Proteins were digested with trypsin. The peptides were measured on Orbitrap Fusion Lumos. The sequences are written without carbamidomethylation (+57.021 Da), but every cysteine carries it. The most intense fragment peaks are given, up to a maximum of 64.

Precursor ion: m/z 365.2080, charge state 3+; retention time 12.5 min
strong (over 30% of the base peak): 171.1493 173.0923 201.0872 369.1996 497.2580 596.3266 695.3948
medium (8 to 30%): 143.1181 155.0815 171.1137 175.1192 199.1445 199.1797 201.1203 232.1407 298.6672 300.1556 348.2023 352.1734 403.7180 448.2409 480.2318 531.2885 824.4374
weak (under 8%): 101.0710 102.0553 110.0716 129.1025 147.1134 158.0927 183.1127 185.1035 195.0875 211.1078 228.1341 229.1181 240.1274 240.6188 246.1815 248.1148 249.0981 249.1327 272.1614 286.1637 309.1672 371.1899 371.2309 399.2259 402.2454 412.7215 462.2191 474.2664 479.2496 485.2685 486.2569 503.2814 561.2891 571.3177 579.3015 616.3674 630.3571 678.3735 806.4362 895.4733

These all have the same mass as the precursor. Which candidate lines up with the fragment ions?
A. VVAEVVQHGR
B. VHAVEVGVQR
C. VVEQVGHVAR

(A)

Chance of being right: 0.99
Fragment annotation:
- y1+, 175.12
- y2+, 232.14
- y3+, 369.20
- y3++, 185.10
- y4+, 497.26
- y4++, 249.13
- y5+, 596.33
- y5++, 298.67
- y6+, 695.39
- y6++, 348.20
- y7+, 824.44
- y7++, 412.72
- y8+, 895.47
- y8++, 448.24
- b2+, 199.14
- b4+, 399.23
- y1-NH3+, 158.09
- y3-NH3+, 352.17
- y4-H2O+, 479.25
- y4-NH3+, 480.23
- y4-NH3++, 240.62
- y5-NH3+, 579.30
- y6-NH3+, 678.37
- y7-H2O++, 403.72
- a2+, 171.15
- a4+, 371.23
- internal VA-CO, 143.12
- internal VA, 171.11
- internal AE-CO, 173.09
- internal HG, 195.09
- internal AE, 201.09
- internal EV-H2O, 211.11
- internal VQ, 228.13
- internal EV, 229.12
- internal VAE, 300.16
- Q immonium, 101.07
- E immonium, 102.06
- H immonium, 110.07